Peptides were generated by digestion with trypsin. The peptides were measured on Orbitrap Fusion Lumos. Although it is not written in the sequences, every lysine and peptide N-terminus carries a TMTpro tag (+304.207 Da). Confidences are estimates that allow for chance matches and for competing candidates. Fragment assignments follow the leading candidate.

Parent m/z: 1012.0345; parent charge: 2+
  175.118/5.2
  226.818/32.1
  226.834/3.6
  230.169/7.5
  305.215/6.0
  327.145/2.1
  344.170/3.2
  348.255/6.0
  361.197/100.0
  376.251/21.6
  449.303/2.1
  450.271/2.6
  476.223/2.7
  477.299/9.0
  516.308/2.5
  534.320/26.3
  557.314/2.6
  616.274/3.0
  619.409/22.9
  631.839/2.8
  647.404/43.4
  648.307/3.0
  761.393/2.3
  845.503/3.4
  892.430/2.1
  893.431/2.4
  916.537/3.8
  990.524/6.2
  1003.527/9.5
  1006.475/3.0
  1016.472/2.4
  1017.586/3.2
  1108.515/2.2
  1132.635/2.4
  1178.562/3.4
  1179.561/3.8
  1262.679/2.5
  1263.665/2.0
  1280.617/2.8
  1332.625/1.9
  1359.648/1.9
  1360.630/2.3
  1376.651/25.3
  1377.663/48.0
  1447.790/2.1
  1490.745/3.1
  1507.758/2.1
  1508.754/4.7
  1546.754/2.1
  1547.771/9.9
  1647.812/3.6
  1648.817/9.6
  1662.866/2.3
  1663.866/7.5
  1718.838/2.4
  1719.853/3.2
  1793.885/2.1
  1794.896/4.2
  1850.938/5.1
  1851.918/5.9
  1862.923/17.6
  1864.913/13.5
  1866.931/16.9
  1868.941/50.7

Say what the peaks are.
175.118 -> y1 +R, 361.197 -> y2 +W, 476.223 -> y3 +D, 648.307 -> y5 +AT, 761.393 -> y6 +I, 892.430 -> y7 +M, 1006.475 -> y8 +N, 1178.562 -> y10 +AT, 1376.651 -> y12 +PT, 1546.754 -> y14 +GL, 1647.812 -> y15 +T, 376.251 -> b1 +A, 477.299 -> b2 +T, 534.320 -> b3 +G, 647.404 -> b4 +L, 845.503 -> b6 +PT, 916.537 -> b7 +A, 1017.586 -> b8 +T, 1262.679 -> b10 +NM, 1662.866 -> b14, 344.170 -> y2-NH3, 1359.648 -> y12-NH3, 516.308 -> b3-H2O, 348.255 -> a1, 449.303 -> a2, 619.409 -> a4, 1003.527 -> parent-NH3++, 616.274 -> int PTATNM, 305.215 -> intact tag, 893.431 -> y7 M+1, 1179.561 -> y10 M+1

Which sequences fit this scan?
1. ATGLPTATNMIATDWR	99%

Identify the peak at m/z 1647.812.
m/z 1647.812 = y15; the last 15 residues (TGLPTATNMIATDWR), charge 1+.

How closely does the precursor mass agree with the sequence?
The calculated m/z is 1012.0337, so the error is +0.8 ppm.

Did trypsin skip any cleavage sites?
None.

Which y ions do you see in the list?
y1, y2, y3, y5, y6, y7, y8, y10, y12, y14 and y15.